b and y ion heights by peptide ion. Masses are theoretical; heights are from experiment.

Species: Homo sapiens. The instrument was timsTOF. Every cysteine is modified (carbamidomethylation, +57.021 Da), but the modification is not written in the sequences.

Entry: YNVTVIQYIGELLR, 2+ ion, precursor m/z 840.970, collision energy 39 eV
278.114 | 97 b2
288.203 | 100 y2
377.182 | 37 b3
478.230 | 30 b4
530.330 | 46 y4
577.298 | 45 b5
587.351 | 70 y5
690.382 | 35 b6
700.435 | 79 y6
818.441 | 67 b7
863.499 | 82 y7
981.504 | 82 b8
991.557 | 86 y8
1094.588 | 70 b9
1104.641 | 63 y9
1203.710 | 34 y10
1304.757 | 38 y11
1403.826 | 79 y12

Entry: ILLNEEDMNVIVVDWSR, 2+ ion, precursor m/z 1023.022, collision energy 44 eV
227.175 | 50 b2
448.230 | 56 y3
454.302 | 57 b4
761.394 | 100 y6
874.478 | 91 y7
973.547 | 69 y8
1462.699 | 33 y12
1597.814 | 34 b14

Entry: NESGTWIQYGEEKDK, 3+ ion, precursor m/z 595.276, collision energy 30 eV
244.093 | 53 b2
390.235 | 76 y3
498.735 | 89 y8^2
519.277 | 92 y4
555.277 | 47 y9^2
648.317 | 53 y10^2
648.320 | 92 y5
675.273 | 40 b6
705.341 | 33 y6
727.352 | 100 y12^2
761.844 | 25 b13^2
770.868 | 50 y13^2
819.358 | 55 b14^2
835.389 | 49 y14^2
868.405 | 88 y7
916.416 | 50 b8
996.463 | 71 y8
1109.547 | 29 y9

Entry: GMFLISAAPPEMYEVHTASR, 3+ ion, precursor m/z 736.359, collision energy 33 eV
333.188 | 5 y3
336.138 | 42 b3
434.236 | 5 y4
449.222 | 37 b4
547.258 | 11 y9^2
562.306 | 11 b5
571.295 | 12 y5
649.338 | 3 b6
660.306 | 9 y11^2
670.363 | 5 y6
708.832 | 100 y12^2
720.375 | 9 b7
744.351 | 53 y13^2
779.870 | 12 y14^2
791.412 | 9 b8
799.406 | 6 y7
823.386 | 42 y15^2
879.928 | 31 y16^2
936.470 | 16 y17^2
962.469 | 6 y8
973.463 | 8 b18^2
1093.510 | 3 y9
1222.552 | 4 y10
1319.605 | 7 y11
1416.658 | 9 y12

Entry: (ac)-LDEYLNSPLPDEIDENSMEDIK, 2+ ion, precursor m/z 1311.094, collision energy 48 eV
375.224 | 46 y3
400.171 | 18 b3
504.266 | 59 y4
563.235 | 100 b4
676.319 | 42 b5
722.339 | 16 y6
790.362 | 32 b6
836.382 | 14 y7
877.394 | 37 b7
965.424 | 21 y8
1080.451 | 22 y9
1087.531 | 30 b9
1193.535 | 20 y10
1299.610 | 46 b11
1322.578 | 42 y11
1534.658 | 24 y13

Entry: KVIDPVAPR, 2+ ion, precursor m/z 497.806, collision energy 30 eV
228.171 | 19 b2
272.172 | 10 y2
341.255 | 16 b3
343.209 | 23 y3
442.277 | 35 y4
456.282 | 16 b4
539.330 | 100 y5
553.334 | 18 b5
652.403 | 24 b6
654.357 | 49 y6
723.440 | 19 b7
767.441 | 49 y7
866.509 | 53 y8

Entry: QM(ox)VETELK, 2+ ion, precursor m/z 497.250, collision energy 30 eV
260.197 | 25 y2
276.101 | 9 b2
375.170 | 19 b3
389.239 | 7 y3
490.287 | 10 y4
619.330 | 100 y5
718.398 | 99 y6
734.303 | 6 b6
847.387 | 12 b7
865.434 | 17 y7